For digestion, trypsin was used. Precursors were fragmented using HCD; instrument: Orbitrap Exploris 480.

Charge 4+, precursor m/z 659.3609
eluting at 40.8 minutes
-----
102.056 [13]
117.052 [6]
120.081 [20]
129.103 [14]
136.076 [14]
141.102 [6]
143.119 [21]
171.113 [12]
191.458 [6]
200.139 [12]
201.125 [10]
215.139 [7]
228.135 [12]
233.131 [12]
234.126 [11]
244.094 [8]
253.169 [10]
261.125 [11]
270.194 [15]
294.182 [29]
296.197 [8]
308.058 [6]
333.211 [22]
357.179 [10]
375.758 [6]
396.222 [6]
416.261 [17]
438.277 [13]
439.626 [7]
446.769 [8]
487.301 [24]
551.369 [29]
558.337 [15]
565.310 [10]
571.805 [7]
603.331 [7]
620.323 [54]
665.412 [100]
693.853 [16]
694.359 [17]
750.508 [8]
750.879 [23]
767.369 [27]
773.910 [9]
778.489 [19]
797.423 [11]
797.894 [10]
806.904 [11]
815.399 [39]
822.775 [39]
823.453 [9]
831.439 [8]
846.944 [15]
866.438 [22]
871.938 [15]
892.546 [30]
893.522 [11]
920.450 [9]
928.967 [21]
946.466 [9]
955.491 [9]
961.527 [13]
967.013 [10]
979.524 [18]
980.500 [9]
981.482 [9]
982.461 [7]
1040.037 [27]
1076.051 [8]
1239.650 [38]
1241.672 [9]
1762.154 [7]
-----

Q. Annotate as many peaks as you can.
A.
* 294.18 = y2 +FK
* 565.31 = y4 +RD
* 767.37 = y6 +SD
* 866.44 = y7 +V
* 979.52 = y8 +L
* 571.81 = y9++ +Y
* 1239.65 = y10 +P
* 620.32 = y10++
* 693.85 = y11++ +F
* 750.88 = y12++ +N
* 815.40 = y13++ +E
* 871.94 = y14++ +L
* 928.97 = y15++ +N
* 270.19 = b2 +LR
* 438.28 = b4 +PA
* 551.37 = b5 +L
* 665.41 = b6 +N
* 333.21 = b6++
* 778.49 = b7 +I
* 892.55 = b8 +N
* 446.77 = b8++
* 129.10 = y1-H2O
* 961.53 = y8-H2O
* 920.45 = y15-NH3++
* 253.17 = b2-NH3
* 200.14 = int LN-CO
* 228.14 = int LN
* 233.13 = int PY-CO
* 244.09 = int EN
* 261.13 = int PY
* 357.18 = int NLE
* 396.22 = int PALN
* 102.06 = Imm-E
* 120.08 = Imm-F
* 136.08 = Imm-Y
* 694.36 = y11++ iso1

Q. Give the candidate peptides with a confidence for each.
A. LRPALNINLENFPYLVSDRDFK
Confidence in the match: confident

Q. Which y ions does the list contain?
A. y2, y4, y6, y7, y8, y9, y10, y11, y12, y13, y14 and y15.

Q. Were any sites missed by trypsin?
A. 1 altogether: after R19.

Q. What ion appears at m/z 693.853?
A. Peak at m/z 693.853, assigned y11++: the last 11 residues (FPYLVSDRDFK), charge 2+.

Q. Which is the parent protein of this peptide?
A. Iron-only hydrogenase maturation protein HydG (SAMN02745219_01259, A0A1M6ENG3, Desulfofundulus thermosubterraneus), residues 273 to 294.